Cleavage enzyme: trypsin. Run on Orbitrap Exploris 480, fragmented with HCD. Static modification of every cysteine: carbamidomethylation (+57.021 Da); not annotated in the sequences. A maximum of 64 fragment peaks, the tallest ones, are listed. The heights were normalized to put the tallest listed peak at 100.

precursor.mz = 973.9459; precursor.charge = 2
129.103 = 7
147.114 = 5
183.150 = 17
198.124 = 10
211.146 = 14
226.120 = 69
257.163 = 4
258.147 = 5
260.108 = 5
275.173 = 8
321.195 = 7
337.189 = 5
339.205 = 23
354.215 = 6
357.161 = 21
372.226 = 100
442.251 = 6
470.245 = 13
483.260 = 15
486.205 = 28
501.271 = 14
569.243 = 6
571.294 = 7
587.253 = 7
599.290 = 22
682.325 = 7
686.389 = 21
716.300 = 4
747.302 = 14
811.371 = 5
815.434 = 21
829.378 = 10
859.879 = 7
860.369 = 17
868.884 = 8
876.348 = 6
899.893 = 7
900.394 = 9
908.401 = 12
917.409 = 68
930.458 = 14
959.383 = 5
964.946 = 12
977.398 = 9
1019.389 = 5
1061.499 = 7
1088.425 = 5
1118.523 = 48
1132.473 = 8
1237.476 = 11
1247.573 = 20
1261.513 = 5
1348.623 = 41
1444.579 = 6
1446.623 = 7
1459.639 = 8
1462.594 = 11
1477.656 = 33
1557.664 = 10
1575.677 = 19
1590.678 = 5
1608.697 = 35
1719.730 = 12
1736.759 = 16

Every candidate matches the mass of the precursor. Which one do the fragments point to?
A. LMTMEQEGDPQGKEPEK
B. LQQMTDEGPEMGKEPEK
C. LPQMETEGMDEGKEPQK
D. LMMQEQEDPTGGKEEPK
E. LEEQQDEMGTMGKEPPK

LPQMETEGMDEGKEPQK (C). The number of matched b and y ions is 4 for A, 3 for B, 25 for C, 2 for D and 3 for E.

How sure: 0.99
Fragment annotation:
y1	147.114
y2	275.173
y3	372.226
y4	501.271
y6	686.389
y7	815.434
y8	930.458
y9	1061.499
y10	1118.523
y11	1247.573
y12	1348.623
y13	1477.656
y14	1608.697
y15	1736.759
y15 2+	868.884
y16 2+	917.409
b2	211.146
b3	339.205
b4	470.245
b5	599.290
b7	829.378
b10	1132.473
b11	1261.513
b13	1446.623
b14	1575.677
y1-H2O	129.103
y2-H2O	257.163
y2-NH3	258.147
y3-H2O	354.215
y4-H2O	483.260
y13-H2O	1459.639
y14-H2O	1590.678
y15-NH3	1719.730
y15-H2O 2+	859.879
y15-NH3 2+	860.369
y16-H2O 2+	908.401
b3-H2O	321.195
b6-H2O	682.325
b7-H2O	811.371
b14-H2O	1557.664
a2	183.150
a4	442.251
a5	571.294
parent-H2O 2+	964.946
int PQ-CO	198.124
int PQ	226.120
int QM	260.108
int PQM	357.161
int PQME	486.205
int PQMET	587.253
int PQMETE	716.300